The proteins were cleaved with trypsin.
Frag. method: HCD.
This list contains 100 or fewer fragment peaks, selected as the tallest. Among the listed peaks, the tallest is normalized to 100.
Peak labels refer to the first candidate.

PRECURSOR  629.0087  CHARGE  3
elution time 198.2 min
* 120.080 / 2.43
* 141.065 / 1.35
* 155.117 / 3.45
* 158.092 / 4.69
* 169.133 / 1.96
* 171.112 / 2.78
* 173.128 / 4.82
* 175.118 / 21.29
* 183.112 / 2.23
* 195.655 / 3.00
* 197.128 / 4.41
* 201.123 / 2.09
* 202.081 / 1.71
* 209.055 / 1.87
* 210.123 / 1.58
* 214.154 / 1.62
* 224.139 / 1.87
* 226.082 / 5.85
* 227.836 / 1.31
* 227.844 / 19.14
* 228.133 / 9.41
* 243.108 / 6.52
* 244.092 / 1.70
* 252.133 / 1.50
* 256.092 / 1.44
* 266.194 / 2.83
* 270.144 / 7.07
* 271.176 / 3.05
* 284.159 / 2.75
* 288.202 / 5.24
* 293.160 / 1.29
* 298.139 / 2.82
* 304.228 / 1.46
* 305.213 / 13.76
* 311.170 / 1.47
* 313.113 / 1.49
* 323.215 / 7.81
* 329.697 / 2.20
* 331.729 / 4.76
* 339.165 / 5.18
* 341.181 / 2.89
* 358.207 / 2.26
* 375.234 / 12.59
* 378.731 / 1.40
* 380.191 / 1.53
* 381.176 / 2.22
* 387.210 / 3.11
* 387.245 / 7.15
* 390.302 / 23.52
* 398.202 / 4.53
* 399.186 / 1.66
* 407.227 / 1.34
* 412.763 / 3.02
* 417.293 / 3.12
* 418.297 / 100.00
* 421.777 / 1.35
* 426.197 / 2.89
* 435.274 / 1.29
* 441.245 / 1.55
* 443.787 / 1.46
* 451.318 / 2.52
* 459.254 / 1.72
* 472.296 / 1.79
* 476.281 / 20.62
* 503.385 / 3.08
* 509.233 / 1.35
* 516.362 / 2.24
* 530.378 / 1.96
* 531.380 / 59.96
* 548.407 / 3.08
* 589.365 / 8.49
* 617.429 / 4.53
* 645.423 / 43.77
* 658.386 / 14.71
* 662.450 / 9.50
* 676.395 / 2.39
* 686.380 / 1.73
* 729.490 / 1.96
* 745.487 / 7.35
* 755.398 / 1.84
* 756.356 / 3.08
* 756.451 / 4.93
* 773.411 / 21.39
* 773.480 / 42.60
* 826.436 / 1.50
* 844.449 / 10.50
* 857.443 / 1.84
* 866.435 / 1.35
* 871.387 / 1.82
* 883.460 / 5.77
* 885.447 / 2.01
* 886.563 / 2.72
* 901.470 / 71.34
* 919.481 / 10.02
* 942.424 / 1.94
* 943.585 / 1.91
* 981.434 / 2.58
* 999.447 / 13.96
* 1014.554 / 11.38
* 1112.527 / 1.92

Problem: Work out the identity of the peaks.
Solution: y(1) at 175.12, y(2) at 288.20, y(3) at 375.23, y(4) at 476.28, y(5) at 589.37, y(6) at 756.36, y(7) at 871.39, y(8) at 942.42, y(9) at 999.45, y(10) at 1112.53, b(1) at 418.30, b(2) at 531.38, b(3) at 645.42, b(4) at 773.48, b(5) at 886.56, b(6) at 943.59, y(1)-NH3 at 158.09, y(2)-NH3 at 271.18, y(3)-NH3 at 358.21, y(4)-NH3 at 459.25, y(6)-H3PO4 at 658.39, y(6)-H3PO4(2+) at 329.70, y(7)-H3PO4 at 773.41, y(7)-H3PO4(2+) at 387.21, y(8)-H3PO4 at 844.45, y(9)-H3PO4 at 901.47, y(9)-H2O at 981.43, y(10)-H3PO4 at 1014.55, b(4)-NH3 at 756.45, a(1) at 390.30, a(2) at 503.39, a(3) at 617.43, a(4) at 745.49, int LG at 171.11, int SL-CO at 173.13, int SL-H2O at 183.11, int SL at 201.12, int LN at 228.13, int NQ at 243.11, int GAD at 244.09, tag ion at 305.21

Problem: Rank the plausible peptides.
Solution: (+304.21)-ILNQLGADS(+79.97)LTSLR [confident, 99%]

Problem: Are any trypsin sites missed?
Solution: No missed cleavages.